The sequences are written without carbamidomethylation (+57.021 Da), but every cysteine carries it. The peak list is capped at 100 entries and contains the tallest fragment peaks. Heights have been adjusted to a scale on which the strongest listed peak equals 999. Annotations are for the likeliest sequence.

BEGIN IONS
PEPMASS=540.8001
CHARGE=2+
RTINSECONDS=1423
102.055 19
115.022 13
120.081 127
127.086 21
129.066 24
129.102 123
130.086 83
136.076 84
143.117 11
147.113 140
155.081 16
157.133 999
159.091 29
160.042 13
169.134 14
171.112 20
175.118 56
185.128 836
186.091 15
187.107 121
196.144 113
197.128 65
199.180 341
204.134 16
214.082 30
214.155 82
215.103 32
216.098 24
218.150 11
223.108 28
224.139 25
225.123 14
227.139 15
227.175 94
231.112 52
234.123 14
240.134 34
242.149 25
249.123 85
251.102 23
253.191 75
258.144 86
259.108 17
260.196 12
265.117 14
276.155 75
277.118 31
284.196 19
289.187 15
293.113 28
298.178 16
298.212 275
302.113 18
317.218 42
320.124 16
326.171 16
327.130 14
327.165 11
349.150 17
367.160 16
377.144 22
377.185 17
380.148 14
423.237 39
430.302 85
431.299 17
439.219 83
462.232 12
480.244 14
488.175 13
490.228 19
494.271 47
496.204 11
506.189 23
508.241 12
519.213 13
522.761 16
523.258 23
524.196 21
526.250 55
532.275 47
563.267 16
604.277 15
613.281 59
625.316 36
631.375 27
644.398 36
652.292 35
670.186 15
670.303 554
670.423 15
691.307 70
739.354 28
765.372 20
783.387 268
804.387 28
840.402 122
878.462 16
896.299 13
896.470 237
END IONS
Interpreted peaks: 147.113 is y_1; 276.155 is y_2; 439.219 is y_3; 526.250 is y_4; 613.281 is y_5; 670.303 is y_6; 783.387 is y_7; 896.470 is y_8; 185.128 is b_2; 298.212 is b_3; 129.102 is y_1-H2O; 130.086 is y_1-NH3; 258.144 is y_2-H2O; 508.241 is y_4-H2O; 652.292 is y_6-H2O; 765.372 is y_7-H2O; 878.462 is y_8-H2O; 157.133 is a_2; 143.117 is int. IG-CO; 171.112 is int. IG; 199.180 is int. IL-CO; 223.108 is int. SY-CO; 227.175 is int. IL; 251.102 is int. SY; 265.117 is int. YE-CO; 284.196 is int. LIG; 293.113 is int. YE; 380.148 is int. SYE; 102.055 is immonium E; 136.076 is immonium Y
Proposed sequence: AILIGSSYEK - 0.99
Chemical formula: C49H81N11O16 | Intensity explained: 67% | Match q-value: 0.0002 | Protein match: Carboxypeptidase B2 (LOC106574315, A0A1S3MQX7) | Position in protein: 147-156 | Residues whose order the peaks leave open: A1-I2

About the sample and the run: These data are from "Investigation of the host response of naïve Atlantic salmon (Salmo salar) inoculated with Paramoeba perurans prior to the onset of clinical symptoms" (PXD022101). Sample origin: Salmo salar. Recorded for this sample: material: blood serum. Digest: trypsin. Spectra were acquired by HCD fragmentation; the instrument was Q Exactive.